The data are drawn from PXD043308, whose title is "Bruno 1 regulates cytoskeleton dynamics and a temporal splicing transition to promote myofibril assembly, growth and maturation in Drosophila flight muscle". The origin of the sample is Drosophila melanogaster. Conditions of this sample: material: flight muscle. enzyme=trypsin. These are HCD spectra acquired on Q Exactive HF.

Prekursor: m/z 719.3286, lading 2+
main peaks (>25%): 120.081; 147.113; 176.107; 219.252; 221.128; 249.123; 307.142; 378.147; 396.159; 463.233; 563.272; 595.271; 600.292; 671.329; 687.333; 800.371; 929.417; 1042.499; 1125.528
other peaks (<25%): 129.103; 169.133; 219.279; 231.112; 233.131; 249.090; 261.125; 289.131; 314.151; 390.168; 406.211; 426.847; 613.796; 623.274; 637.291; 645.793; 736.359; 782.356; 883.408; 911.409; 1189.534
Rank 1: FTM[Oxidation]LEEAHGVC[Carbamidomethyl]K (secure, 99%)
Modifications: oxidation on M3 and carbamidomethylation on C11 | Precursor mass error: -0.1 ppm | Intensity explained: 85% | From protein: Stretchin-Mlck, isoform R (Strn-Mlck, A1ZA73) | Position in protein: 600-611 | Precursor neutral mass: 1436.643 Da | Order taken from the database: none
Ions assigned: 120.081 (imm(F)); 129.103 (y1-H2O); 147.113 (y1); 221.128 (a2); 231.112 (b2-H2O); 233.131 (internal M[Oxidation]L-CO); 249.090 (internal TM[Oxidation]); 249.123 (b2); 261.125 (internal M[Oxidation]L); 289.131 (y2-H2O); 307.142 (y2); 378.147 (b3-H2O); 390.168 (internal M[Oxidation]LE); 396.159 (b3); 406.211 (y3); 463.233 (y4); 563.272 (y10-CH4SO^2); 595.271 (y10^2); 600.292 (y5); 613.796 (y11-CH4SO^2); 645.793 (y11^2); 671.329 (y6); 687.333 (precursor-CH4SO^2); 782.356 (y7-H2O); 800.371 (y7); 911.409 (y8-H2O); 929.417 (y8); 1042.499 (y9); 1125.528 (y10-CH4SO); 1189.534 (y10)